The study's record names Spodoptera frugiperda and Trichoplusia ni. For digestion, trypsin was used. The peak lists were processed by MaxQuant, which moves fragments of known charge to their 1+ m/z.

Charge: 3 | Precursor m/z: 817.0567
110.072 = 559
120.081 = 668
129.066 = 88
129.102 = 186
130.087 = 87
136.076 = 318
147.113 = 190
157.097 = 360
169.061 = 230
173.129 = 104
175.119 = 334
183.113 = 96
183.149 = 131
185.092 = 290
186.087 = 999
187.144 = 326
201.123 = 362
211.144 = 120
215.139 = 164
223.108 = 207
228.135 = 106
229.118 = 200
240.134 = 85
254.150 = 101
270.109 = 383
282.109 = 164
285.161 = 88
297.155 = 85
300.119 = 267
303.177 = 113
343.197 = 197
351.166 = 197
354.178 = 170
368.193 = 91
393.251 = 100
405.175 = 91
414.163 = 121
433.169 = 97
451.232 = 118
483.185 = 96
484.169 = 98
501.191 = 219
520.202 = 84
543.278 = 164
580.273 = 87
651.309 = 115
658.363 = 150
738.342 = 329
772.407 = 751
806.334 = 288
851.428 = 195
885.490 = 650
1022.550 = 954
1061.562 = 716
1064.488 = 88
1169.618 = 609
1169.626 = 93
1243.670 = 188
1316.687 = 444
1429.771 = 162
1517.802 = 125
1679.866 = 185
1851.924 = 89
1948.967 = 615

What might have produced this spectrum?
PSDNSPGDYSLFFHINNQIQR 0.99

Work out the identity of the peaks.
110.07 immonium H, 120.08 immonium F, 136.08 immonium Y, 157.10 a2, 173.13 int. SL-CO, 175.12 y1, 183.11 int. SL-H2O, 185.09 b2, 201.12 int. SL, 228.14 int. IN, 270.11 int. PGD, 282.11 b3-H2O, 300.12 b3, 303.18 y2, 414.16 b4, 433.17 int. PGDY, 483.19 b5-H2O, 484.17 b5-NH3, 501.19 b5, 520.20 int. PGDYS, 658.36 y5, 772.41 y6, 885.49 y7, 1022.55 y8, 1169.62 y9, 1316.69 y10, 1429.77 y11, 1679.87 y13, 1851.92 y15, 1948.97 y16

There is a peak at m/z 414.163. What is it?
m/z 414.163, ion b4, the first 4 residues (PSDN), charge 1+.

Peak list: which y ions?
y1, y2, y5, y6, y7, y8, y9, y10, y11, y13, y15 and y16.

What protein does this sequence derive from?
Ras GTPase-activating protein 1 (LOC118274279, A0A2H1VH02, Spodoptera frugiperda), residues 261 to 281 (shared; other genes: 1).

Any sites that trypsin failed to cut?
Zero missed sites.